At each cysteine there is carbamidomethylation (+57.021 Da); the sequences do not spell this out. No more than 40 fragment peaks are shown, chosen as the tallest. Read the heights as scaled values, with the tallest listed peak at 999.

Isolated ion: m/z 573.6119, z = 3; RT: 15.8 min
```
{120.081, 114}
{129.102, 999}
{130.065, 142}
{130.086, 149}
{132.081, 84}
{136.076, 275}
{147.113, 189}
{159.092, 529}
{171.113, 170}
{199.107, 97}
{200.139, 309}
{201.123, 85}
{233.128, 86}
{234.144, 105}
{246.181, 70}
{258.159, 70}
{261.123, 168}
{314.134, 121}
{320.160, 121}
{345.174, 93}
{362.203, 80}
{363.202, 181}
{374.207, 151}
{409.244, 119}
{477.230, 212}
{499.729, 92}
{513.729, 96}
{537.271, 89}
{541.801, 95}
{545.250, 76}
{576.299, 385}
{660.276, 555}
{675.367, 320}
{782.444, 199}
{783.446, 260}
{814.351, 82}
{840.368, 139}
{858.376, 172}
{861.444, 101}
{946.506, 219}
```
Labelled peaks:
- y(1), 147.11
- y(2), 234.14
- y(3), 362.20
- y(4), 477.23
- y(5), 576.30
- y(6), 675.37
- y(7), 861.44
- b(4), 545.25
- b(5), 660.28
- b(7), 858.38
- y(1)-18, 129.10
- y(1)-17, 130.09
- y(3)-17, 345.17
- b(7)-18, 840.37
- b(8)-18^2, 513.73
- internal PT-28, 171.11
- internal PT, 199.11
- internal DPT, 314.13
- W immonium, 159.09
Best hit: MRQEDPTWVVDQSK, high, 99%
Mods: none; Calculated monoisotopic mass: 1717.8094 Da; Explained intensity: 60%; Bond coverage: 9 of 13; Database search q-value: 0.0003; Residues whose order the peaks leave open: M1-E4, P6-T7

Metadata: The digest was prepared with trypsin. MS/MS on Q Exactive, fragmentation by HCD.